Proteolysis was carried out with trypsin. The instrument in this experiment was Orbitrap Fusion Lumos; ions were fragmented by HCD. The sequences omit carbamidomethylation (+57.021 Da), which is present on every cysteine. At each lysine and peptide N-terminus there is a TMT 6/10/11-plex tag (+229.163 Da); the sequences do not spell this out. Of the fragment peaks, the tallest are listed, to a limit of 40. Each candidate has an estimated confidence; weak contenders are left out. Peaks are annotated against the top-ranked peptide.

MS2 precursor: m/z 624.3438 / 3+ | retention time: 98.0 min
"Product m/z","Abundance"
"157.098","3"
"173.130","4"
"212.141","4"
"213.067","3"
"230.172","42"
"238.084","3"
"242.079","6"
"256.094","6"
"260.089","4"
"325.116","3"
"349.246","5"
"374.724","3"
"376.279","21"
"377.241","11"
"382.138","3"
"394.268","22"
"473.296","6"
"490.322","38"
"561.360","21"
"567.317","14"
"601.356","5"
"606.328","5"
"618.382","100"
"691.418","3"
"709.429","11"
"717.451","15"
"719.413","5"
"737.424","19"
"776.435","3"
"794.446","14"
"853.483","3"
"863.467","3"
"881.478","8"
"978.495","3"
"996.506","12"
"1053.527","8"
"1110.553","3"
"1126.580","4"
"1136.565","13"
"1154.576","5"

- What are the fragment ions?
  - y1, 376.279
- y2, 490.322
- y3, 561.360
- y4, 618.382
- y5, 717.451
- b1, 377.241
- b2, 567.317
- b4, 737.424
- b5, 794.446
- b6, 881.478
- b7, 996.506
- b8, 1053.527
- b9, 1154.576
- y2-NH3, 473.296
- y4-NH3, 601.356
- b3-H2O, 606.328
- b4-H2O, 719.413
- b5-H2O, 776.435
- b6-H2O, 863.467
- b7-H2O, 978.495
- b9-H2O, 1136.565
- a1, 349.246
- a4, 709.429
- a6, 853.483
- a9, 1126.580
- internal VG, 157.098
- internal GSD-H2O, 242.079
- internal GSD, 260.089
- whole tag, 230.172

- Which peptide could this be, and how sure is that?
  FW(kyn)GLGSDGTVGANK
Posterior probability: 90%
Not ruled out: nothing close

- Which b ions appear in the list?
  b1, b2, b4, b5, b6, b7, b8 and b9.

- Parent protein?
  Pyruvate:ferredoxin oxidoreductase (Dhaf_0054, B8FY18), residues 420 to 433 (not unique: other genes encoding it, 1).

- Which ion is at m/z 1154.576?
  m/z 1154.576 is labelled b9, which refers to the first 9 residues (FWGLGSDGT), charge 1+.

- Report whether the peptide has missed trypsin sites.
  Zero.